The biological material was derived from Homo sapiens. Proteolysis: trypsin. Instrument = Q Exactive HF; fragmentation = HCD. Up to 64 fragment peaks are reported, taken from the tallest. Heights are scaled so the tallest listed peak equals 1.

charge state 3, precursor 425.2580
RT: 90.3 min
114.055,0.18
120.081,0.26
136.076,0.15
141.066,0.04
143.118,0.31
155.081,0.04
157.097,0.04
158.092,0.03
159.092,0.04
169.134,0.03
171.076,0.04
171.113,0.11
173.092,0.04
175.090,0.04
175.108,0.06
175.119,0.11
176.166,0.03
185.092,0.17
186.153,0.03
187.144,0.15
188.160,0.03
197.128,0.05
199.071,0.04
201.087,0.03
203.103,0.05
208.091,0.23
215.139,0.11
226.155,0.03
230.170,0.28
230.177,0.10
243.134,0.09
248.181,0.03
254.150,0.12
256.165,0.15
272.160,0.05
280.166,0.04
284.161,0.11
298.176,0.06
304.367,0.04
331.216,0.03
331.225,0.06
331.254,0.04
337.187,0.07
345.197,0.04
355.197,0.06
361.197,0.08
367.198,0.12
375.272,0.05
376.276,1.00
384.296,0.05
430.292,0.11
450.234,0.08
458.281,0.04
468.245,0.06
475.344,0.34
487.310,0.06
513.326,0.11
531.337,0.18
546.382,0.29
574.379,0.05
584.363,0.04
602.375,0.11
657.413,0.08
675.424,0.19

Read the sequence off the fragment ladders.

For precursor m/z 425.2580 and charge 3+: neutral mass 1272.752 Da.

y series, C-terminal residue first, counted from water plus a proton (19.018):
y1 376.276: +357.258 = K(+229.16)
y2 475.344: +99.068 = V
y3 546.382: +71.038 = A
y4 675.424: +129.042 = E
From the last y ion to the intact peptide (MH+): 598.34 = a stretch that the mass alone does not identify

b series | from N-terminus | start H+ (1.007):
b1 114.055: +113.048 = A with the terminal +42.01
b2 171.076: +57.021 = G
b3 284.161: +113.085 = L/I

Joining the ladders at b 284.161 and y 675.424: 315.18 = a stretch that the mass alone does not identify

That gives (+42.01)-AGL[315.18 Da]EAVK(+229.16); these steps do not settle the rest. L is written for L/I.

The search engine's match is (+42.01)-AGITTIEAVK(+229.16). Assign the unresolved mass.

315.18 Da is TTI, whose residues add up to 315.179.
Peptide mass: 1272.749 Da (calculated).

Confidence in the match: firm, 99%
Labelled peaks:
* 114.055 = b1
* 171.076 = b2
* 230.170 = cleaved tag
* 254.150 = int. GIT-18
* 256.165 = a3
* 272.160 = int. GIT
* 284.161 = b3
* 367.198 = b4-18
* 376.276 = y1
* 468.245 = b5-18
* 475.344 = y2
* 546.382 = y3
* 657.413 = y4-18
* 675.424 = y4